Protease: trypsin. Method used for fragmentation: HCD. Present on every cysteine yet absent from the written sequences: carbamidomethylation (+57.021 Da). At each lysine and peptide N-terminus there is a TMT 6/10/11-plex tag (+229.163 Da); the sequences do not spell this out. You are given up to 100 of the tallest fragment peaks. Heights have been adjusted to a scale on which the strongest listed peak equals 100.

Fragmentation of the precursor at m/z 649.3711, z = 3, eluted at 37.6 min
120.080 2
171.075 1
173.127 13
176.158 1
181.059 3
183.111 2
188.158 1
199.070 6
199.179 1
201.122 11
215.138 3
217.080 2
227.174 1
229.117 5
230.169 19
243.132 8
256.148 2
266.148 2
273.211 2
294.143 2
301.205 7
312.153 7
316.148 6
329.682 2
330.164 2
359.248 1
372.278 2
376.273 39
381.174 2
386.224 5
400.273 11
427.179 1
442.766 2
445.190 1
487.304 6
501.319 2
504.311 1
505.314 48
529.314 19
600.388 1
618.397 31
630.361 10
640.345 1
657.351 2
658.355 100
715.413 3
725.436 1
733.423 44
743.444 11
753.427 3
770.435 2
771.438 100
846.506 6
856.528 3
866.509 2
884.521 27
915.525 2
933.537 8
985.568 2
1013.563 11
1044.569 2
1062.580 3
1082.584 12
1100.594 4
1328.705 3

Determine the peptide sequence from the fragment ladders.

The precursor's neutral mass is 1945.091 Da, given m/z 649.3711 and charge 3+.

y ions in order from the C-terminus, measured from water plus a proton (19.018):
y1 376.273: +357.255 = K(+229.16)
y2 505.314: +129.041 = E
y3 618.397: +113.083 = L/I
y4 733.423: +115.026 = D
y5 846.506: +113.083 = L/I
y6 933.537: +87.031 = S
y7 1062.580: +129.043 = E
Beyond the last y ion, up to the whole peptide (MH+): 883.52 = residues not identified by this step

The b-ion series, read from the N-terminus, with a start of 1.007 (one proton):
b1 301.205: +300.198 = A with the terminal +229.16
b2 400.273: +99.068 = V
b3 529.314: +129.041 = E
b4 658.355: +129.041 = E
b5 771.438: +113.083 = L/I
b6 884.521: +113.083 = L/I
b7 1013.563: +129.042 = E
b8 1100.594: +87.031 = S
b10 1328.705: +228.111 = a gap, perhaps D + L/I, or E + V, or M + P
Subtract the last b ion from the whole peptide (MH+, less water): 599.38 = residues not identified by this step

Answer: the peptide is AVEELLESLDLEK, with calculated mass 1945.103 Da. The ladders do not distinguish L from I.

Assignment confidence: very high, 99%
Explained peaks:
- 376.273: y1
- 505.314: y2
- 618.397: y3
- 733.423: y4
- 846.506: y5
- 933.537: y6
- 1062.580: y7
- 301.205: b1
- 400.273: b2
- 529.314: b3
- 658.355: b4
- 771.438: b5
- 884.521: b6
- 1013.563: b7
- 1100.594: b8
- 1328.705: b10
- 359.248: y1-NH3
- 487.304: y2-H2O
- 600.388: y3-H2O
- 715.413: y4-H2O
- 915.525: y6-H2O
- 1044.569: y7-H2O
- 640.345: b4-H2O
- 753.427: b5-H2O
- 866.509: b6-H2O
- 1082.584: b8-H2O
- 273.211: a1
- 372.278: a2
- 501.319: a3
- 630.361: a4
- 743.444: a5
- 856.528: a6
- 985.568: a7
- 173.127: internal SL-CO
- 183.111: internal SL-H2O
- 199.070: internal ES-H2O
- 199.179: internal LL-CO
- 201.122: internal SL
- 215.138: internal EL-CO
- 217.080: internal ES
- 227.174: internal LL
- 229.117: internal VE
- 243.132: internal EL
- 312.153: internal LES-H2O
- 316.148: internal SLD
- 330.164: internal LES
- 445.190: internal ESLD
- 230.169: cleaved tag